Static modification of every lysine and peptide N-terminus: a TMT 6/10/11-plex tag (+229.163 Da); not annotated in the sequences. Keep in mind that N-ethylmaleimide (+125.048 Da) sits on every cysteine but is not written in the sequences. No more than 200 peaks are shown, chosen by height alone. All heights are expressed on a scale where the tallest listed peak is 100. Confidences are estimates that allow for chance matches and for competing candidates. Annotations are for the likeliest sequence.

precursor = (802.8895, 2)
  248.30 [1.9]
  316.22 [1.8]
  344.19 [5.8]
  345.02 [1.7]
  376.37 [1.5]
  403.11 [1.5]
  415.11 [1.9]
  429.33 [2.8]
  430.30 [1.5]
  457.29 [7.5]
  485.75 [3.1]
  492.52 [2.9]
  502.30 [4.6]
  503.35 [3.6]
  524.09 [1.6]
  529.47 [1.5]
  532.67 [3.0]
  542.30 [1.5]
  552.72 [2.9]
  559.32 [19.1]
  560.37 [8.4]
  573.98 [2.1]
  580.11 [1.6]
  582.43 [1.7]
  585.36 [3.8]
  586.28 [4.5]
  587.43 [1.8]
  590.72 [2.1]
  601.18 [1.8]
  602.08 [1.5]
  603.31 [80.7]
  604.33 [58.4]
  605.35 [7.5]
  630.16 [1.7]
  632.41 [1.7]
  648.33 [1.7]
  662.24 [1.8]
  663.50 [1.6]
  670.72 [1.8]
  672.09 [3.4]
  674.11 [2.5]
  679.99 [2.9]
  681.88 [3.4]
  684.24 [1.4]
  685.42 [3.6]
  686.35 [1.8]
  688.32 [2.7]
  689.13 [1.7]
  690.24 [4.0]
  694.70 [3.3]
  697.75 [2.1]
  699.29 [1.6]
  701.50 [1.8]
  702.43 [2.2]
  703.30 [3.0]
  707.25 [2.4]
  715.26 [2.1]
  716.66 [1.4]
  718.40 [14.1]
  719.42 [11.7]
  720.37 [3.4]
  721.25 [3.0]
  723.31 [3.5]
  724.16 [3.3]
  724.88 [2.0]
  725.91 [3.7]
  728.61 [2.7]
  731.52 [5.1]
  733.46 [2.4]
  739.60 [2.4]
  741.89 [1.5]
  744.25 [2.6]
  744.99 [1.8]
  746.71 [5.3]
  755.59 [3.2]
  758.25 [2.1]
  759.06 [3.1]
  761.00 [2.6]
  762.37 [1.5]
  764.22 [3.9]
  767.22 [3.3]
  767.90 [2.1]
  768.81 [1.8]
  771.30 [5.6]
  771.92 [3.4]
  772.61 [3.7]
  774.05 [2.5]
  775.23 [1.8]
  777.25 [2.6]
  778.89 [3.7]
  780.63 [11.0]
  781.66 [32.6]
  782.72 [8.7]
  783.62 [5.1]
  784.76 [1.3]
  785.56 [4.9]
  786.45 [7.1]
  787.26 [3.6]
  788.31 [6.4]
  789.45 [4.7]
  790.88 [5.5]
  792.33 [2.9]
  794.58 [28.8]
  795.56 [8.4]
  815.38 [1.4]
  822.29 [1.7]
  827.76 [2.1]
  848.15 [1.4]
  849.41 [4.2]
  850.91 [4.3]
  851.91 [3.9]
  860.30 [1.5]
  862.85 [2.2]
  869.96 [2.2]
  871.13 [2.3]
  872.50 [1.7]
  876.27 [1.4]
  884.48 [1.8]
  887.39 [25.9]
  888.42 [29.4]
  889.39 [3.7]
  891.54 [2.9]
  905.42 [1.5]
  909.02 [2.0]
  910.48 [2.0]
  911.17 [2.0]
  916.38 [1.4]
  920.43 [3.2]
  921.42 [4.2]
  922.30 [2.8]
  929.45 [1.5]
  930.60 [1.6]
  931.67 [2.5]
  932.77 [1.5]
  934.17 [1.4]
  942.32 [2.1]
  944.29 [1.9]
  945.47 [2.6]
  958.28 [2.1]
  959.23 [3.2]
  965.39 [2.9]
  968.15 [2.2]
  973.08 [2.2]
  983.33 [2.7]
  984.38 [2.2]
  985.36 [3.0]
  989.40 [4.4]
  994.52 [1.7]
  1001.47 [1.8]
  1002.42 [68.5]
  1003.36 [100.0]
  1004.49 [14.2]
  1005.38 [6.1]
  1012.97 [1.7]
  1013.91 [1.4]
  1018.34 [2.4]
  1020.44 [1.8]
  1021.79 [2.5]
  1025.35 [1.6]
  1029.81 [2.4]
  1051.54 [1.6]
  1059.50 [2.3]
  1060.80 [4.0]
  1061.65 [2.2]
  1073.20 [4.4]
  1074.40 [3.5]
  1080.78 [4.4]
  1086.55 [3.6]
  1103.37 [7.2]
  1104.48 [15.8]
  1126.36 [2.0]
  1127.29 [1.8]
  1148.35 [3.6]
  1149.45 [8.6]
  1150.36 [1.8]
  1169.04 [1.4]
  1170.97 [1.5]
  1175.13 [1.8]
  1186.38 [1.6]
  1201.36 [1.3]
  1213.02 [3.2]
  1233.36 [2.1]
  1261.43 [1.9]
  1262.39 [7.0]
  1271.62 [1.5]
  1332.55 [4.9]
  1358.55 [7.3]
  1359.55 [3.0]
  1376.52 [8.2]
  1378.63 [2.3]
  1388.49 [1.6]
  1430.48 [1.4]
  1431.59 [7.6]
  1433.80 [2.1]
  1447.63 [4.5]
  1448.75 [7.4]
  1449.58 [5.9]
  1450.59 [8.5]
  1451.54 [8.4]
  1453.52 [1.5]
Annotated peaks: y(4) at 502.30, y(5) +T at 603.31, y(6) +D at 718.40, y(8) +SD at 920.43, b(1) +N at 344.19, b(2) +L at 457.29, b(3) +C at 685.42, b(5) +SD at 887.39, b(6) +D at 1002.42, y(5)-H2O at 585.36, y(5)-NH3 at 586.28, b(6)-NH3 at 985.36, b(7)-NH3 at 1086.55, a(2) at 429.33, y(5)-NH3 iso1 at 587.43, b(3) iso1 at 686.35
Rank 1: NLCSDDTPMVR
Conf.: near certain
Modifications: only the fixed ones; Chemical formula: C63[13C]4H110N17[15N]O23S2; Precursor error: +6.7 ppm; Bonds covered: 6 of 10; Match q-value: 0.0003; Protein's organism: Mus musculus; Neutral mass: 1603.764 Da; Order taken from the database: S4-D5, P8-R11

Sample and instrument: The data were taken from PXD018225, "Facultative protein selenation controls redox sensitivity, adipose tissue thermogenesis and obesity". The sample was taken from Mus musculus. The peptides come from proteins digested with trypsin. Data were collected with CID fragmentation on LTQ Orbitrap Velos. Fragment m/z values are accurate only to about 0.5.